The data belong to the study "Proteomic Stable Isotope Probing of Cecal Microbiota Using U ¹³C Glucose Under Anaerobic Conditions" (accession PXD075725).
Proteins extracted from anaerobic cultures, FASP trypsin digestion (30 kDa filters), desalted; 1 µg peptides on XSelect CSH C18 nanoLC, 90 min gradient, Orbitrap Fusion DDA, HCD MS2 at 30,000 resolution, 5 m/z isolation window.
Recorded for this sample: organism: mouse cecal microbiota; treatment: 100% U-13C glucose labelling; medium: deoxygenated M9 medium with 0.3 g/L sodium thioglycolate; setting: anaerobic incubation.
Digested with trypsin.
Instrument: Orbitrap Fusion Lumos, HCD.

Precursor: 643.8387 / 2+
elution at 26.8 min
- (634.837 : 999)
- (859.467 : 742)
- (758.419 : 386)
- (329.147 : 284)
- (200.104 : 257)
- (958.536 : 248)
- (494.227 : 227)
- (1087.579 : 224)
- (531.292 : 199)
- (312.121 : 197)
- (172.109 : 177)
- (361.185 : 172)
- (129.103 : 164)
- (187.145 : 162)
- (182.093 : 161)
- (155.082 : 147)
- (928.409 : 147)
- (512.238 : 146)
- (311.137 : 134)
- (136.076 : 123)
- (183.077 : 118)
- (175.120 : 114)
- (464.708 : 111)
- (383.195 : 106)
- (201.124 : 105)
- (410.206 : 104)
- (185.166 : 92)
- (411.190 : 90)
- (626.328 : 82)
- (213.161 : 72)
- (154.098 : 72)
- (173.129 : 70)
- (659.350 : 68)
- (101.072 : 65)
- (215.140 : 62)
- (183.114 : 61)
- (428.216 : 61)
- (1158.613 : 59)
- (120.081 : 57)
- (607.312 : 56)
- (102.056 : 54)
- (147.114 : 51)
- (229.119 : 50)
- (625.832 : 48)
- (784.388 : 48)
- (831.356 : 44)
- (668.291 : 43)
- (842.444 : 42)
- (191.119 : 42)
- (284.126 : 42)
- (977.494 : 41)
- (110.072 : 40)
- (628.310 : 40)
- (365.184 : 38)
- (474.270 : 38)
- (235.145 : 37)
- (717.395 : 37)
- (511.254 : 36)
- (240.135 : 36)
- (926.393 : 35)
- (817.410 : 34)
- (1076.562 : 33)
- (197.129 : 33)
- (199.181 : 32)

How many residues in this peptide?
The peptide has 12 residues.

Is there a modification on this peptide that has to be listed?
Modifications to report: none.

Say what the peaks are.
- y1 +R, 175.120
- y3 +GE, 361.185
- y4 +I, 474.270
- y5 +G, 531.292
- y7 +IN, 758.419
- y8 +T, 859.467
- y9 +V, 958.536
- y10 +E, 1087.579
- y11 +A, 1158.613
- b2 +QA, 200.104
- b3 +E, 329.147
- b4 +V, 428.216
- y6-NH3, 628.310
- y8-NH3, 842.444
- b2-H2O, 182.093
- b2-NH3, 183.077
- b3-H2O, 311.137
- b3-NH3, 312.121
- b4-H2O, 410.206
- b4-NH3, 411.190
- b5-H2O, 511.254
- b5-NH3, 512.238
- a1, 101.072
- a2, 172.109
- parent-H2O^2, 634.837
- internal-VT-CO, 173.129
- internal-VT-H2O, 183.114
- internal-TI-CO, 187.145
- internal-TI-H2O, 197.129
- internal-VT, 201.124
- internal-TI, 215.140
- internal-EV, 229.119
- imm. E, 102.056

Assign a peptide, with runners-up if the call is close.
QAEVTINGIGER (99%)

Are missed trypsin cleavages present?
No site was missed.

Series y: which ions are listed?
y1, y3, y4, y5, y7, y8, y9, y10 and y11.

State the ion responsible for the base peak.
What appears at m/z 634.837 is parent-H2O^2, namely the whole peptide after loss of water.

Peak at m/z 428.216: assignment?
The signal at m/z 428.216 is annotated b4: the first 4 residues (QAEV), charge 1+.